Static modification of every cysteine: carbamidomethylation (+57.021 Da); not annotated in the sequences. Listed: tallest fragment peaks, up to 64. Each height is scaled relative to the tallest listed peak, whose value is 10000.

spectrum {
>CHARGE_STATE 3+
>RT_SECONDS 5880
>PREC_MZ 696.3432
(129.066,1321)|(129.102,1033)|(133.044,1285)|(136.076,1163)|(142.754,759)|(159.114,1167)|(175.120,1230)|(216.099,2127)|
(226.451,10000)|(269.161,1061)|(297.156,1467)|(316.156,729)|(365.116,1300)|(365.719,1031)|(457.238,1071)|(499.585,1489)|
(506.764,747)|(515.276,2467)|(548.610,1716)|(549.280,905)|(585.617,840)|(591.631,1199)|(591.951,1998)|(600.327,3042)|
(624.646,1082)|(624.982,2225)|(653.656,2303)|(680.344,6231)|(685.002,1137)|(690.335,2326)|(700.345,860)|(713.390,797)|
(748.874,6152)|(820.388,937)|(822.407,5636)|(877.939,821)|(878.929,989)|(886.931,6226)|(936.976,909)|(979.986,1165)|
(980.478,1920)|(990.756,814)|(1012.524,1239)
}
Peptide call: GASVEFHCAVPSDRGTQLR
Match confidence: high
Also possible: none
Modified residues: only the fixed ones | Chemical formula: C87H139N29O29S | Monoisotopic mass: 2086.0014 Da | Mass error: +3.0 ppm | Bond coverage: 10 of 18 | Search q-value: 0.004 | Source protein: Basement membrane-specific heparan sulfate proteoglycan core protein (HSPG2, P98160)
Explained peaks: y1 (175.120); y6^2 (365.719); y9^2 (515.276); y11^2 (600.327); y12^2 (680.344); y13^2 (748.874); y14^2 (822.407); y15^2 (886.931); y16^3 (624.646); y17^2 (979.986); y17^3 (653.656); b2 (129.066); b3 (216.099); y9-NH3 (1012.524); y9-NH3^2 (506.764); b4-H2O (297.156); parent-H2O^3 (690.335); immonium C(cam) (133.044); y16^3 13C (624.982)

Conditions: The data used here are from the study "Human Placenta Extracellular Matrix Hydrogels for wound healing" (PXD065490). Derived from Homo sapiens. Recorded for this sample: material: decellularized placental extracellular matrix. Cleaved with trypsin. Data acquired on Orbitrap Exploris 480.